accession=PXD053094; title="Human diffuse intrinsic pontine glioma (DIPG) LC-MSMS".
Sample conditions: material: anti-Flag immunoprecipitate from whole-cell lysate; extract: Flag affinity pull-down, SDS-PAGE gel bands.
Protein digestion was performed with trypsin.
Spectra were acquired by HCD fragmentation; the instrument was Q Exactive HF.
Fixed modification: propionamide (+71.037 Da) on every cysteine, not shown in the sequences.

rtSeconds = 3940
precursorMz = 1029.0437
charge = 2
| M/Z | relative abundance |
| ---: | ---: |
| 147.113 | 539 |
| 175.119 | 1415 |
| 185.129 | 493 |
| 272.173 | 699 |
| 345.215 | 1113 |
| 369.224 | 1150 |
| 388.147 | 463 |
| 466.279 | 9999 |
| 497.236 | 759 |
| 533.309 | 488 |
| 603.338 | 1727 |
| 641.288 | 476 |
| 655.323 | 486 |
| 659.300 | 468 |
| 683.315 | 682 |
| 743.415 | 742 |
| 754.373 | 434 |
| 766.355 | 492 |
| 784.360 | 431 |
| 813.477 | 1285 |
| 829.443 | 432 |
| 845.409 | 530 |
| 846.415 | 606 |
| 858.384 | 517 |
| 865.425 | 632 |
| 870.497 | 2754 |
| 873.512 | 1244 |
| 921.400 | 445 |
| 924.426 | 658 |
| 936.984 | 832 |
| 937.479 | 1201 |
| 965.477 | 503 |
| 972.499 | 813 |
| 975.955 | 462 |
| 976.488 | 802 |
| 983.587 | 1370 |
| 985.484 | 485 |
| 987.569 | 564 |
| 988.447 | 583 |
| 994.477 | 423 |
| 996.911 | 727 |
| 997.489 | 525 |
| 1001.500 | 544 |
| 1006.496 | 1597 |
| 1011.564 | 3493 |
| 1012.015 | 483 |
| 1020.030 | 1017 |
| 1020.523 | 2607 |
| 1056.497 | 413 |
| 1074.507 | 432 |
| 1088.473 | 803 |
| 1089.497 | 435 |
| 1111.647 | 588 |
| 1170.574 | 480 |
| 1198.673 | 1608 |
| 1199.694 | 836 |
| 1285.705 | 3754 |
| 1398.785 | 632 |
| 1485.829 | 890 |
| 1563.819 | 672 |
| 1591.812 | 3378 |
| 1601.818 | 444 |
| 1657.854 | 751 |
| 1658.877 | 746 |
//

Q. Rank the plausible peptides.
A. LASQGDSISSQLGPIHPPPR (0.99)

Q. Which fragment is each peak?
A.
- 175.119: y1
- 185.129: b2
- 272.173: y2
- 369.224: y3
- 388.147: int SQGD
- 466.279: y4
- 603.338: y5
- 641.288: b7-18
- 659.300: b7
- 743.415: y14^2
- 754.373: b8-18
- 813.477: y7
- 829.443: y16^2
- 870.497: y8
- 936.984: y18^2
- 937.479: y18^2 isotope
- 972.499: y19^2
- 983.587: y9
- 1020.030: p-18^2
- 1020.523: p-17^2
- 1056.497: b11-18
- 1074.507: b11
- 1111.647: y10
- 1170.574: b12-17
- 1198.673: y11
- 1285.705: y12
- 1398.785: y13
- 1485.829: y14
- 1563.819: a16
- 1591.812: b16
- 1657.854: y16

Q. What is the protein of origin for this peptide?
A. Far upstream element-binding protein 2 (KHSRP, Q92945), residues 123 to 142.

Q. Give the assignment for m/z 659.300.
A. m/z 659.300 is labelled b7, which refers to the first 7 residues (LASQGDS), charge 1+.